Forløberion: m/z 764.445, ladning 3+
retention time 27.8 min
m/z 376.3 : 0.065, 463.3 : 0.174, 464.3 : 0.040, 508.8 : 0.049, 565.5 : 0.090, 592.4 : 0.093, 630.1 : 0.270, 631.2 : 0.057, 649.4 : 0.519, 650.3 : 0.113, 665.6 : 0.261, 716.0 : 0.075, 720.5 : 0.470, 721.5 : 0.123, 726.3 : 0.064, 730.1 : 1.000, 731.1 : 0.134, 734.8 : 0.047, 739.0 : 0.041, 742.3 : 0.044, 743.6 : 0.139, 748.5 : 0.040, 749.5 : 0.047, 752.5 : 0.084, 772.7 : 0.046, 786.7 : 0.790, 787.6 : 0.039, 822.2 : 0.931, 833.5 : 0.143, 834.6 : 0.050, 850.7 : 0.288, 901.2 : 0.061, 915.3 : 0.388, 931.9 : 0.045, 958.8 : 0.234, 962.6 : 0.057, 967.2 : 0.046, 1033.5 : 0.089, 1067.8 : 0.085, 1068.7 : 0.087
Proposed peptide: [+229.1629]-EK[+229.1629]QATLEAEIAGESK[+229.1629]
Posterior probability: 99%
Close rivals: -
Modified residues: a TMT 6/10/11-plex tag on the N-terminus, a TMT 6/10/11-plex tag on K2 and a TMT 6/10/11-plex tag on K15 | Elemental formula: C91[13C]12H174N21[15N]3O33 | Monoisotopic mass: 2290.2989 Da | Share of listed intensity explained: 84% | Bond coverage: 10 of 14 | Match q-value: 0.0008 | From protein: Valine--tRNA ligase, mitochondrial (VARS2, Q5ST30) | Species: Homo sapiens | Stretches of unproven order: K2-L6
Assigned peaks: 376.3 (y1 +K[+229.1629]), 463.3 (y2 +S), 592.4 (y3 +E), 649.4 (y4 +G), 720.5 (y5 +A), 833.5 (y6 +I), 962.6 (y7 +E), 1033.5 (y8 +A), 967.2 (y14++), 565.5 (b6++), 630.1 (b7++ +E), 665.6 (b8++ +A), 730.1 (b9++ +E), 786.7 (b10++ +I), 822.2 (b11++ +A), 850.7 (b12++ +G), 915.3 (b13++ +E), 958.8 (b14++ +S), 464.3 (y2 M+1), 650.3 (y4 M+1), 721.5 (y5 M+1), 834.6 (y6 M+1)

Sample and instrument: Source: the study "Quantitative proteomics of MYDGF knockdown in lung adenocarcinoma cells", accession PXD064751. Sample species: Homo sapiens. The study examines which biological processes MYDGF regulates in lung cells, following its identification as a candidate regulator in EGFR wild-type lung adenocarcinoma. Cells from a normal lung fibroblast line, an EGFR wild-type and an EGFR-mutant adenocarcinoma line were treated with control or MYDGF siRNA and compared by TMT 6-plex proteomics. All six runs are strong cation exchange fractions of one pooled TMT mix. The proteins were cleaved with trypsin. Fragmentation was carried out by CID, with Orbitrap Fusion Lumos as the instrument. Expect fragment mass errors of up to 0.5 m/z.